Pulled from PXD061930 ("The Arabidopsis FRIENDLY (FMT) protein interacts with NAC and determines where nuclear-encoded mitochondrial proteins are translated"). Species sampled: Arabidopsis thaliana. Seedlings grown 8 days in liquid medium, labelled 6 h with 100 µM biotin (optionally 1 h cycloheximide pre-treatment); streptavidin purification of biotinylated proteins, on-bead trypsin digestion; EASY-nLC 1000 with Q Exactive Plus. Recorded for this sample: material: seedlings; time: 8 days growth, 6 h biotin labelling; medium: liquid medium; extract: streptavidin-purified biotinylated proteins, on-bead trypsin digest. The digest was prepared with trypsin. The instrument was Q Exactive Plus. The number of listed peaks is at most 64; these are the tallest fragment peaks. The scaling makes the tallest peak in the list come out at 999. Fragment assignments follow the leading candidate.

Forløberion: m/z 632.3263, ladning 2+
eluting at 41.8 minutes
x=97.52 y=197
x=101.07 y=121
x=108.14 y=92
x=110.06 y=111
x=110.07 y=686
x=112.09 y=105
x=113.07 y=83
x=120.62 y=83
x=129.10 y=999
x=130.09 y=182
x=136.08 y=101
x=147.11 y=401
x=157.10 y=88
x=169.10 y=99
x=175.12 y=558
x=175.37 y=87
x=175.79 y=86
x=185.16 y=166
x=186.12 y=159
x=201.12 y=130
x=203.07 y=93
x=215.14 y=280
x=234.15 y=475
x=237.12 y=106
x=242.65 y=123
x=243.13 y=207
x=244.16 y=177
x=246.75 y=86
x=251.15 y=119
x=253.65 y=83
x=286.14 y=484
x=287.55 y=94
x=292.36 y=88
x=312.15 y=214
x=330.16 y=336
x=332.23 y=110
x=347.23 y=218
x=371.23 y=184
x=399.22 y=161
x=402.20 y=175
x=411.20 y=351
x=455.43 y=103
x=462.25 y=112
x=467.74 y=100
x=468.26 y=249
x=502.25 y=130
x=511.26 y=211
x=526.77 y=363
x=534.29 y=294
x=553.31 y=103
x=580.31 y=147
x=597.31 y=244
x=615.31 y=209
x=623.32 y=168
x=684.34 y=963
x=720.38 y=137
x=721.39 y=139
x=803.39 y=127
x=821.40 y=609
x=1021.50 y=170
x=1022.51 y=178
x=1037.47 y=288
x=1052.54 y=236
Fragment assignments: 175.12 is y1 +R, 468.26 is y4 +GVH, 597.31 is y5 +E, 684.34 is y6 +S, 821.40 is y7 +H, 411.20 is y7^2+, 467.74 is y8^2+ +L, 511.26 is y9^2+ +S, 243.13 is b2 +LE, 330.16 is b3 +S, 580.31 is b5 +LH, 803.39 is y7-18, 402.20 is y7-18^2+, 502.25 is y9-18^2+, 312.15 is b3-18, 215.14 is a2, 623.32 is parent-18^2+, 129.10 is int GV-28, 157.10 is int GV, 201.12 is int SL, 251.15 is int LH, 286.14 is int EGV, 110.07 is H immonium, 112.09 is R-17 immonium
Proposed peptides:
1. LESLHSEGVHR [99%]
Mods: none; Formula: C53H86N18O18; Monoisotopic mass: 1262.6367 Da; Matched intensity: 55%; Backbone bonds with an ion: 7 of 10; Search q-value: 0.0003; Observed mass: 1262.638 Da; Stretches of unproven order: L1-E2, G8-H10